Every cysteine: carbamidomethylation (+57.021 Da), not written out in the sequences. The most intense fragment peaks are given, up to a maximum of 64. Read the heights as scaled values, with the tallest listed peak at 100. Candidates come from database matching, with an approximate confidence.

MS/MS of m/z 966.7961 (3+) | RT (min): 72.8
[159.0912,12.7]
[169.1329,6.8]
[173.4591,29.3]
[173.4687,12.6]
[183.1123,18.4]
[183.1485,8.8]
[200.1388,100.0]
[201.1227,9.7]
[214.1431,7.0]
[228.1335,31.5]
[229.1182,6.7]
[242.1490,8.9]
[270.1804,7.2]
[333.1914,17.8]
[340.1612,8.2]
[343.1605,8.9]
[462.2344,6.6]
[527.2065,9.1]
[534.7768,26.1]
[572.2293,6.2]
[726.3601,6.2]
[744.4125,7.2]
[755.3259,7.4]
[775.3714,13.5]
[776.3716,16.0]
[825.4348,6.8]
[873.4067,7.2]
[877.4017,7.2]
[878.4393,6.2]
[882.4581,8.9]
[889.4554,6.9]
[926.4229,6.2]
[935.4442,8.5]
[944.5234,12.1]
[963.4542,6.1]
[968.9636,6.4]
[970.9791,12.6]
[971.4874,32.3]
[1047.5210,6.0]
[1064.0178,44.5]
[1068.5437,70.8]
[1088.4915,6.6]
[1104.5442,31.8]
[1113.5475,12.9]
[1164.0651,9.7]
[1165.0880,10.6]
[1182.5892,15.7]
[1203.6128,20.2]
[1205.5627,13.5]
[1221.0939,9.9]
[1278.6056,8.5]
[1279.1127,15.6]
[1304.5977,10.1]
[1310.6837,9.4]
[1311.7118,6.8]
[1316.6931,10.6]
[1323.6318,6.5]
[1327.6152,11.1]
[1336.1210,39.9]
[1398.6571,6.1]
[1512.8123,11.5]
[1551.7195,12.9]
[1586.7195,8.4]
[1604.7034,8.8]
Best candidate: NLDDNTVWWESLDKNPPVNAQEWK - confident, 99%
Monoisotopic mass: 2897.3620 Da
Error: +1.5 ppm
Share of listed intensity explained: 63%
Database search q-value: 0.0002
Neutral mass: 2897.366 Da
Residues whose order the peaks leave open: N1-L2, W9-D13, P17-V18, N19-Q21, W23-K24
Peak labels:
y2 +WK 333.1914
y3 +E 462.2344
y6 +NAQ 775.3714
y8 +PV 971.4874
y9 +P 1068.5437
y9²⁺ 534.7768
y10 +N 1182.5892
y11 +K 1310.6837
y16²⁺ 970.9791
y17²⁺ +W 1064.0178
y18²⁺ +V 1113.5475
y19²⁺ +T 1164.0651
y20²⁺ +N 1221.0939
y21²⁺ +D 1278.6056
y22²⁺ +D 1336.1210
b2 +NL 228.1335
b3 +D 343.1605
b5 +DN 572.2293
y18-H2O²⁺ 1104.5442
y22-NH3²⁺ 1327.6152
b7-NH3 755.3259
a2 200.1388
int(TV-H2O) 183.1123
int(TV) 201.1227
int(LD) 229.1182
Imm-W 159.0912
y21²⁺ isotope 1279.1127

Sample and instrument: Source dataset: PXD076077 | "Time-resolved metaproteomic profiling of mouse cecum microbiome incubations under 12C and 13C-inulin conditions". The digest was prepared with trypsin. Spectra from Orbitrap Fusion, fragmentation method HCD.